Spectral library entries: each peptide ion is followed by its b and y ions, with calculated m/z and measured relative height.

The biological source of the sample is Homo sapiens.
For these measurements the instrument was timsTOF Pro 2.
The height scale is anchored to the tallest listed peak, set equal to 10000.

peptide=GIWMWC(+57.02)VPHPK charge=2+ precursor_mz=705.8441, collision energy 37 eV
357.1921;7070 = b3
381.2245;5630 = y3
478.2773;10000 = y4
488.2326;2644 = b4
577.3456;5459 = y5
737.3763;5864 = y6
834.3426;5630 = b6
923.4556;7529 = y7
933.4109;4771 = b7
1054.4961;5459 = y8
1240.5754;3162 = y9

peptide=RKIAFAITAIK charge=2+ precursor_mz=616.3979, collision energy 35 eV
260.1969;920 = y2
331.2340;743 = y3
398.2874;878 = b3
432.2816;878 = y4
469.3245;903 = b4
545.3657;515 = y5
616.3929;5376 = b5
616.4028;10000 = y6
687.4301;836 = b6
763.4713;430 = y7
800.5141;1240 = b7
834.5084;363 = y8
901.5618;776 = b8
972.5989;1519 = b9
1075.6874;523 = y10
1085.6830;844 = b10

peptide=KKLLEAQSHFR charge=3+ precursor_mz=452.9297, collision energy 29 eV
242.1863;2037 = b4²⁺
322.1874;3396 = y2
370.2813;5156 = b3
373.1906;2654 = y6²⁺
406.2554;3086 = b7²⁺
437.7119;3672 = y7²⁺
459.2463;3828 = y3
483.3653;7070 = b4
494.2540;1975 = y8²⁺
546.2783;10000 = y4
550.7960;3303 = y9²⁺
612.4079;3457 = b5
614.8435;1666 = y10²⁺
674.3369;6450 = y5
683.4450;3396 = b6
745.3740;7070 = y6
811.5036;1852 = b7
874.4166;2098 = y7
898.5356;2561 = b8
987.5007;1821 = y8
1035.5946;2130 = b9
1100.5847;2438 = y9